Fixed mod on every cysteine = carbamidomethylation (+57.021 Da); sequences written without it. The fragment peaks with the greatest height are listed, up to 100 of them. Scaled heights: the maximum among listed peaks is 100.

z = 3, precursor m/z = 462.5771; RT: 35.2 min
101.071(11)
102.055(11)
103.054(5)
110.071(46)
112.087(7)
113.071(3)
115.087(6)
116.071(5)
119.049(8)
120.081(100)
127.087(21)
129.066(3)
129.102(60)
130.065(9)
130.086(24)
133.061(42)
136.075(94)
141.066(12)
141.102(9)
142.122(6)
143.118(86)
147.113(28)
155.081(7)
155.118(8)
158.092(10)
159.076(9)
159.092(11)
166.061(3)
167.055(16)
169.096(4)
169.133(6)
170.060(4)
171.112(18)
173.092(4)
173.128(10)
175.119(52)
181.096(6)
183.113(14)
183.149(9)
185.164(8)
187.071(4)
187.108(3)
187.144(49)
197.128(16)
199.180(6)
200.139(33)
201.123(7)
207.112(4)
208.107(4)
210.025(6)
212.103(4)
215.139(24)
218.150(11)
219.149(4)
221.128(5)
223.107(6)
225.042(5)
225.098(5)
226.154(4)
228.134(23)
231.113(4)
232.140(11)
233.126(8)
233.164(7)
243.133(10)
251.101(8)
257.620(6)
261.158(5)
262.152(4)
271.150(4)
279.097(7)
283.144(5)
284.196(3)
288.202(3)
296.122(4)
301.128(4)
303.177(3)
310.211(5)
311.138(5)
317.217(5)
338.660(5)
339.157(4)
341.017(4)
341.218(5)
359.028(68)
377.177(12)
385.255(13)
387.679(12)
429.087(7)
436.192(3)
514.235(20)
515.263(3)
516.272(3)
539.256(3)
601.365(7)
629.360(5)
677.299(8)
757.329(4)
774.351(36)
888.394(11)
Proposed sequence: GLLTLNPYHSDR
Confidence: very high
Other contenders: none
Mods: none
Precursor error: -0.3 ppm
Matched intensity: 32%
Backbone bonds with an ion: 8 of 11
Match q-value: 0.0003
Precursor neutral mass: 1384.709 Da
Fragment matches: 110.07 -> Imm-H, 112.09 -> Imm-R-NH3, 136.08 -> Imm-Y, 143.12 -> a(2)+, 158.09 -> y(1)-NH3+, 171.11 -> b(2)+, 175.12 -> y(1)+, 257.62 -> y(4)++, 284.20 -> b(3)+, 339.16 -> y(5)++, 377.18 -> y(3)+, 387.68 -> y(6)++, 436.19 -> y(7)-NH3++, 514.24 -> y(4)+, 677.30 -> y(5)+, 757.33 -> y(6)-NH3+, 774.35 -> y(6)+, 888.39 -> y(7)+

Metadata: Protease: trypsin. Spectra were acquired by HCD fragmentation.